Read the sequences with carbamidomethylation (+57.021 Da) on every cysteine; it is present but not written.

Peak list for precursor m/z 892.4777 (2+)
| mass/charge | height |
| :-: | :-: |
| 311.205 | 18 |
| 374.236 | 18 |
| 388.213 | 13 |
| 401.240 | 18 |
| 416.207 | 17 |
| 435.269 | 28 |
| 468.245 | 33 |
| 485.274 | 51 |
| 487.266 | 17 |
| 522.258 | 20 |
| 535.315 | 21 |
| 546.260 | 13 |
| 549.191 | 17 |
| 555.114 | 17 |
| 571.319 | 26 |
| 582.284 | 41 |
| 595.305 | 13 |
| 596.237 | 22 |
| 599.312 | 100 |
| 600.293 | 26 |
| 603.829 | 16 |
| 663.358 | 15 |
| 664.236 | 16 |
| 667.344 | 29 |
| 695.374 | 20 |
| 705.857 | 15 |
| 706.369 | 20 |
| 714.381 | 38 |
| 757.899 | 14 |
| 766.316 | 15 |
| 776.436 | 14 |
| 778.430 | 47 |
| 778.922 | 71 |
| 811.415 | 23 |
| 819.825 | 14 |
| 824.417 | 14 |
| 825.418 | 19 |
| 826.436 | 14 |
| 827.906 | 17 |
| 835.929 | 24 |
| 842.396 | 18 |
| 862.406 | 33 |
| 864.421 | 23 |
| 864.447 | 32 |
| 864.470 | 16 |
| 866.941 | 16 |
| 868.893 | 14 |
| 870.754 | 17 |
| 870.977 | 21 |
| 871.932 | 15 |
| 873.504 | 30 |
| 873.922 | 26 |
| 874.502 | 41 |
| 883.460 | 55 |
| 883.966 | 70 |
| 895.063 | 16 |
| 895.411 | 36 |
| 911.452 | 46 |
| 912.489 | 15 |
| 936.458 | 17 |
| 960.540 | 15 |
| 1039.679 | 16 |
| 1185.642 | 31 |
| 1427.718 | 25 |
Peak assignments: y5 at 535.32 | y6 at 663.36 | y8 at 873.50 | y9 at 960.54 | y11 at 1185.64 | y13^2 at 714.38 | y14^2 at 778.43 | y15^2 at 835.93 | b4 at 485.27 | b5 at 599.31 | b7 at 824.42 | b8 at 911.45 | y13-17^2 at 705.86 | b4-17 at 468.25 | b5-17 at 582.28 | b12-17^2 at 667.34 | a5 at 571.32 | parent-18^2 at 883.46 | parent-17^2 at 883.97
Proposed peptides:
1) IDKQNPQSPIQTSLSK (prob. 99%)
Modified residues: none
Chemical formula: C76H130N22O27
Theoretical neutral mass: 1782.9476 Da
Mass error: -3.8 ppm
Order taken from the database: P6-Q7, P9-I10, T12-K16

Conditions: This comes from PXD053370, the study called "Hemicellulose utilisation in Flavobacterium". Sample origin: Flavobacterium sp. F52. Sample conditions: strain: DSM2064 (UW101); material: whole cells; medium: minimal A medium with glucose. Digested with trypsin. Source instrument: Orbitrap Fusion.